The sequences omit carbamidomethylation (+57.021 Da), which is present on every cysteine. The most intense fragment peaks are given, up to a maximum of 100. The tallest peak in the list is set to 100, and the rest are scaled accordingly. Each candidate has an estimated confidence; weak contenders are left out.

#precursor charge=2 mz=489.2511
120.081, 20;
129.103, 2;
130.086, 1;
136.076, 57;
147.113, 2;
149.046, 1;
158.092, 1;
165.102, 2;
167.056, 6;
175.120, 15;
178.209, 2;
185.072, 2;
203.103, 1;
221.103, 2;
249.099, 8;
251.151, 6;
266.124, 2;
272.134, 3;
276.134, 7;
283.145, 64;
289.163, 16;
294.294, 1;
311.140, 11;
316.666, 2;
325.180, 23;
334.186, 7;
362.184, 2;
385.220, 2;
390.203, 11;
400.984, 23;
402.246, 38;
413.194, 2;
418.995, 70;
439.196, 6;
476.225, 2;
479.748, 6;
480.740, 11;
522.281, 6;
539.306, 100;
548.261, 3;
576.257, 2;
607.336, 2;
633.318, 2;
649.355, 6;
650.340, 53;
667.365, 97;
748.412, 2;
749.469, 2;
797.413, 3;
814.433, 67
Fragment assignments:
120.08,imm. F
136.08,imm. Y
158.09,y1-NH3
175.12,y1
251.15,HL internal
266.12,QH internal
272.13,y2-NH3
276.13,FQ internal
283.15,a2
289.16,y2
311.14,b2
334.19,y5++
385.22,y3-NH3
402.25,y3
413.19,FQH internal
439.20,b3
480.74,p-NH3++
522.28,y4-NH3
539.31,y4
548.26,a4
576.26,b4
650.34,y5-NH3
667.37,y5
797.41,y6-NH3
814.43,y6
Best hit: YFQHLNR
Assignment confidence: high, 99%
Other possibilities: none
Elemental formula: C45H64N14O11 | Calculated mass: 976.4879 Da | Bonds covered: 6 of 6 | Organism: Trichoplusia ni

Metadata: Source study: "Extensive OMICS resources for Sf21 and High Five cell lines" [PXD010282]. Organisms in this study: Spodoptera frugiperda and Trichoplusia ni. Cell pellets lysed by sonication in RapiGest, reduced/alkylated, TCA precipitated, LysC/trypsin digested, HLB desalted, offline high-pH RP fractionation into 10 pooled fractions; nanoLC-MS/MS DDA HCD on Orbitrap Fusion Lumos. The protease here was trypsin. These are deconvoluted peaks, so an ion of higher charge, the precursor included, can appear at its 1+ m/z.